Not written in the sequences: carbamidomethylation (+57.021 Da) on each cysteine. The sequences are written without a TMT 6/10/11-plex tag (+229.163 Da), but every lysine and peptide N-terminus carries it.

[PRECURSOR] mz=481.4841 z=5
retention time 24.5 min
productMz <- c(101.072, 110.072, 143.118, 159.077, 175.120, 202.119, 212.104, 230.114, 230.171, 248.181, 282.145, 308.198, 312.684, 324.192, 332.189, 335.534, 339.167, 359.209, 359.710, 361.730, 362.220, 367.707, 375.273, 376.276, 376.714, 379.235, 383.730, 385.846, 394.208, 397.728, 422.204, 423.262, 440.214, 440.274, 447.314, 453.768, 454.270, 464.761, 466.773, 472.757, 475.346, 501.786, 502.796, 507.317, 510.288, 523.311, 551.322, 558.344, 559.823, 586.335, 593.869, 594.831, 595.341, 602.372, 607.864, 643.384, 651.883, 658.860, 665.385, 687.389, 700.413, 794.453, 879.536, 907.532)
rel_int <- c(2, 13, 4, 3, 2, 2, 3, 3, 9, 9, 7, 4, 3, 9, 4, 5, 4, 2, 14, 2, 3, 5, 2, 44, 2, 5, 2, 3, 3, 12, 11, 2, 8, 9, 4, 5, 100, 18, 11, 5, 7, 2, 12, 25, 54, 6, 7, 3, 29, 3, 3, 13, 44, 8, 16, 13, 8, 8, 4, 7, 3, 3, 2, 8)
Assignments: 110.072 -> H immonium, 230.171 -> cleaved tag, 308.198 -> internal IPP, 335.534 -> b(7)+++, 376.276 -> y(1), 379.235 -> internal AIPP, 397.728 -> b(5)++, 454.270 -> b(6)++, 466.773 -> y(6)++, 502.796 -> b(7)++, 510.288 -> y(7)++, 551.322 -> b(8)++, 559.823 -> y(8)++, 586.335 -> y(9)-H2O++, 595.341 -> y(9)++, 602.372 -> y(3), 607.864 -> b(9)++, 643.384 -> b(10)++, 651.883 -> y(10)++, 700.413 -> y(11)++, 794.453 -> b(5), 879.536 -> a(6), 907.532 -> b(6)
Proposed sequence: RHEAAIPPLAVSSSRPEK (very strong)
Modified residues: only the fixed ones
Theoretical neutral mass: 2402.3800 Da
Precursor error: +1.7 ppm
Backbone bonds with an ion: 10 of 17
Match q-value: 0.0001
Protein match: Zinc finger CCCH domain-containing protein 14 (Zc3h14, Q7TMD5)
Residues: 109-126
Precursor neutral mass: 2402.384 Da
Order not fixed by the main ion series: R1-A5, S13-R15, P16-E17

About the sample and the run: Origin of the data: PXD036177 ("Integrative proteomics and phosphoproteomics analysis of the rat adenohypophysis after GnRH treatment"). The material is from Rattus norvegicus. Proteolytic enzyme: trypsin. The mass spectrometer used was Q Exactive HF, with HCD as the fragmentation method.